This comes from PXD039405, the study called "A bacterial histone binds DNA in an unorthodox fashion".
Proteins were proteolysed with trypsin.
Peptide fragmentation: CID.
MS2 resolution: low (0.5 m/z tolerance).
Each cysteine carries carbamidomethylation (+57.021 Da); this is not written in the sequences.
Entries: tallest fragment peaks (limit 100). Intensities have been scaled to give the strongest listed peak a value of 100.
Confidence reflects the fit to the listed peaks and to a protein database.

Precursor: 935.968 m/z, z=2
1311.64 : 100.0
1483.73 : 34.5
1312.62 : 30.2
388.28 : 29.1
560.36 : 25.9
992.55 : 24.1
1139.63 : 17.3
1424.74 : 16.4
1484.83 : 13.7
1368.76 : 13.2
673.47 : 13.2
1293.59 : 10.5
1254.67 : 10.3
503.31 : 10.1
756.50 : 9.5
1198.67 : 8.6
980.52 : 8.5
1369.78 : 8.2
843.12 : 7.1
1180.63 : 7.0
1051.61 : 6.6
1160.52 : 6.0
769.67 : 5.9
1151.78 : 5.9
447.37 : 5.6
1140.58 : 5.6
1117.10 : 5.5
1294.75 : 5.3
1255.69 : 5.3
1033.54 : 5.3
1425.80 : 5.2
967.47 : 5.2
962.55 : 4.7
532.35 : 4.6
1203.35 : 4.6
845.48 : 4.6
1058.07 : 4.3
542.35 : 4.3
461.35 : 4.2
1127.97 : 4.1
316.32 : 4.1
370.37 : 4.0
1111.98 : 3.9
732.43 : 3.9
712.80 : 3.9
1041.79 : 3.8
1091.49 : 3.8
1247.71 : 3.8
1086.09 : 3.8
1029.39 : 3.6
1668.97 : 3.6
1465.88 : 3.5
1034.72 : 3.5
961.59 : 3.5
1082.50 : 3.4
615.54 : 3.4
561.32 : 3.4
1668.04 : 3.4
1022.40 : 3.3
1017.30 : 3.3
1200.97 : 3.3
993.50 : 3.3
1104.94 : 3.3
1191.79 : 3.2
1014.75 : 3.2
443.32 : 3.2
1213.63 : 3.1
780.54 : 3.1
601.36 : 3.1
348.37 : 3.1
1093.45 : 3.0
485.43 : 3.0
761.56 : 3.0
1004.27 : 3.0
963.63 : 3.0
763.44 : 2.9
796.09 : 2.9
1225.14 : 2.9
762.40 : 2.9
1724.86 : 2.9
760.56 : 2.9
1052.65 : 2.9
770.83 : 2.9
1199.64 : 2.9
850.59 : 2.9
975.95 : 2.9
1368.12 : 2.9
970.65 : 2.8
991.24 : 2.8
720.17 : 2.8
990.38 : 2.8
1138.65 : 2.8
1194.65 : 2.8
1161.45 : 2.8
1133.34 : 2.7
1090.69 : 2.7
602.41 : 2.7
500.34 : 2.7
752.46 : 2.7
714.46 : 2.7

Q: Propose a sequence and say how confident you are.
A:
#1 VSFLIGDFTAM[Oxidation]IGDPSGK (99%)

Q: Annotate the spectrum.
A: y4 = 388.28, y5 = 503.31, y7 = 673.47, y10 = 992.55, y11 = 1139.63, y12 = 1254.67, y13 = 1311.64, y14 = 1424.74, b4 = 447.37, b7 = 732.43, b9 = 980.52, b10 = 1051.61, b11 = 1198.67, b13 = 1368.76, b14 = 1483.73, b17 = 1724.86, y4-H2O = 370.37, b3-H2O = 316.32, b7-H2O = 714.46, b9-H2O = 962.55, b10-H2O = 1033.54, b11-H2O = 1180.63, a5 = 532.35, y6 or b5 = 560.36, y13-H2O or b12-H2O = 1293.59, b9-H2O isotope = 963.63, y10 isotope = 993.50, b10-H2O isotope = 1034.72, b10 isotope = 1052.65, y11 isotope = 1140.58, b11 isotope = 1199.64, y12 isotope = 1255.69, y13 isotope = 1312.62, b13 isotope = 1369.78, y14 isotope = 1425.80, b14 isotope = 1484.83

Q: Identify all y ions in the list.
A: y4, y5, y7, y10, y11, y12, y13 and y14.

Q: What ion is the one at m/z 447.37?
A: m/z 447.37, ion b4, the first 4 residues (VSFL), charge 1+.